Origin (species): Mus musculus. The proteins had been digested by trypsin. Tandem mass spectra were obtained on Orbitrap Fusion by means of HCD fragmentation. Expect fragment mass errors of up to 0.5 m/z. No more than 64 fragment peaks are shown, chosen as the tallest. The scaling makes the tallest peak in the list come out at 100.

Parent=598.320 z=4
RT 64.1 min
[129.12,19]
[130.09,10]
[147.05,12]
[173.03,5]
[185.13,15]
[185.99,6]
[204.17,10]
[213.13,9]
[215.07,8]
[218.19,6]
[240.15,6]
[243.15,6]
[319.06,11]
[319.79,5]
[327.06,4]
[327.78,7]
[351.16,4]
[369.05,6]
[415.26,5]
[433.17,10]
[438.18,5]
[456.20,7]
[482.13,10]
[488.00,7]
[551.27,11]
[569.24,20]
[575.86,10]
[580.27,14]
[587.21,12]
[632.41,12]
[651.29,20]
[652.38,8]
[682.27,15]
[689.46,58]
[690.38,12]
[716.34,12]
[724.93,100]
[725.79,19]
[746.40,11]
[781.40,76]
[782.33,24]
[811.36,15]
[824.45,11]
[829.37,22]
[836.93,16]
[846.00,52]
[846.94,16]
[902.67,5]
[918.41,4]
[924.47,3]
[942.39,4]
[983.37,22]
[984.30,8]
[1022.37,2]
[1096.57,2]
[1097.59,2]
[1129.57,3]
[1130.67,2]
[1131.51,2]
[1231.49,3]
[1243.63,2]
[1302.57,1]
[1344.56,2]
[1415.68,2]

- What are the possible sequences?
  EKELSIELANIRDEVAFNTAK
Confidence: 0.99

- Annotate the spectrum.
  y13 2+ = 724.93 | y14 2+ = 781.40 | y12 2+ = 689.46 | y15 2+ = 846.00 | b7 = 829.37 | b5-H2O = 569.24 | y6 = 651.29 | y1-H2O = 129.12 | y15-H2O 2+ = 836.93 | b7-H2O = 811.36 | b6-H2O = 682.27 | y5 = 580.27 | y11 2+ = 632.41 | b5 = 587.21 | y13-NH3 2+ or y13-H2O 2+ = 716.34 | y1 = 147.05 | y3 = 319.06 | y10 2+ = 575.86 | y4 = 433.17 | b4-H2O = 482.13 | y6 13C = 652.38 | y2 = 218.19 | b2-H2O = 240.15 | b3-H2O = 369.05 | y16 2+ = 902.67 | b6 2+ = 351.16 | b8 = 942.39 | b8-H2O = 924.47

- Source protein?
  Microtubule-associated tumor suppressor candidate 2 homolog (Mtus2, Q3UHD3), residues 1031 to 1051.